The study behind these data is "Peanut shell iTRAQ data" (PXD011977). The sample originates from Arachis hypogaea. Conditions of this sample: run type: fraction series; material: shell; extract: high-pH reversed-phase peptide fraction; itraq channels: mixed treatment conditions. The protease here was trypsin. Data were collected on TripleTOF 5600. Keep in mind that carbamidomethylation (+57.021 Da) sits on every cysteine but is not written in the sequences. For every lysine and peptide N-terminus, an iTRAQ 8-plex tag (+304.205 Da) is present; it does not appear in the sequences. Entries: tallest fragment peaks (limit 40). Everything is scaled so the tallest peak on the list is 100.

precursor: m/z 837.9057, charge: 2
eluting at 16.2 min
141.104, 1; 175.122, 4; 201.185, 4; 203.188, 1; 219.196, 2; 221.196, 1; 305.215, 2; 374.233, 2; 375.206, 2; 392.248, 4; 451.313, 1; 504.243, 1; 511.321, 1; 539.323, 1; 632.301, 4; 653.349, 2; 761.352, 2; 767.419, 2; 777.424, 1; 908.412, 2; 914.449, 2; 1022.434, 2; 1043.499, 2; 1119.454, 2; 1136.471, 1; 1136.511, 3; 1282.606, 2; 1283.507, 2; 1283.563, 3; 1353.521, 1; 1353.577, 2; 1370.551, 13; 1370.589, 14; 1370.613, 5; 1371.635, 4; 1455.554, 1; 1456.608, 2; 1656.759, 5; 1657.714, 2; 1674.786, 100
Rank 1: SFNNFEQEAER (firm)
Modified residues: only the fixed ones; Chemical formula: C65[13C]7H107N20[15N]O25; Calculated monoisotopic mass: 1673.7952 Da; Error: +1.0 ppm; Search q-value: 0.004; From protein: Lectin (Ahy_B09g098987, A0A444XSL0); Position in protein: 27-37; Taxon: Arachis hypogaea; Termini: one end was not made by the enzyme; Order not shown by the fragments: none
Interpreted peaks:
175.122 → y1
305.215 → cleaved tag
375.206 → y3
392.248 → b1
504.243 → y4
511.321 → a2
539.323 → b2
632.301 → y5
653.349 → b3
761.352 → y6
908.412 → y7
1022.434 → y8
1043.499 → b6
1119.454 → y9-17
1136.511 → y9
1282.606 → b8-18
1283.563 → y10
1371.635 → b9